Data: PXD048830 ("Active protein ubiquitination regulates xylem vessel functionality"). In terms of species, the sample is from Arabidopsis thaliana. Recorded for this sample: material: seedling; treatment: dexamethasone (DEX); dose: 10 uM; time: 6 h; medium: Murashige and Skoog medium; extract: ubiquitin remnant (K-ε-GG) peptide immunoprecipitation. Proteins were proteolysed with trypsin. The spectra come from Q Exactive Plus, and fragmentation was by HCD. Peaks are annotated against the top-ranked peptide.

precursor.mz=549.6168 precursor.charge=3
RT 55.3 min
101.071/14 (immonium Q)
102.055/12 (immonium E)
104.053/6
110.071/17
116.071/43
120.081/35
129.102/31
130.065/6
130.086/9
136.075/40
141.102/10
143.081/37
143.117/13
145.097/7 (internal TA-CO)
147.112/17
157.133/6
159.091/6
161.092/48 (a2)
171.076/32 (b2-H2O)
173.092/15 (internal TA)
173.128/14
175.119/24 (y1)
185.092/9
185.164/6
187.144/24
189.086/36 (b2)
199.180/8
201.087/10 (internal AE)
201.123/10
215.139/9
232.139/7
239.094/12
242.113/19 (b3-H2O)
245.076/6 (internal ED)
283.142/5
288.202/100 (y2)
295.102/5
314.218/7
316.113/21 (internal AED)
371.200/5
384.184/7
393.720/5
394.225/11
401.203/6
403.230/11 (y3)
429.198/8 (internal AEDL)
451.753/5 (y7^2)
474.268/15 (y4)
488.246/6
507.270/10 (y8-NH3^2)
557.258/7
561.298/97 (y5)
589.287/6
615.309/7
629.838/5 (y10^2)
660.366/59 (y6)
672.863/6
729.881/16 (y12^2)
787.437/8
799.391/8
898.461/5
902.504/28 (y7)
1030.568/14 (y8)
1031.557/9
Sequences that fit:
#1 STAEDLQK(gg)VSADLR 0.99
Chemical formula: C67H115N21O27 | Monoisotopic mass: 1645.8271 Da | Mass error: +0.9 ppm | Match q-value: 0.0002 | Neutral mass: 1645.829 Da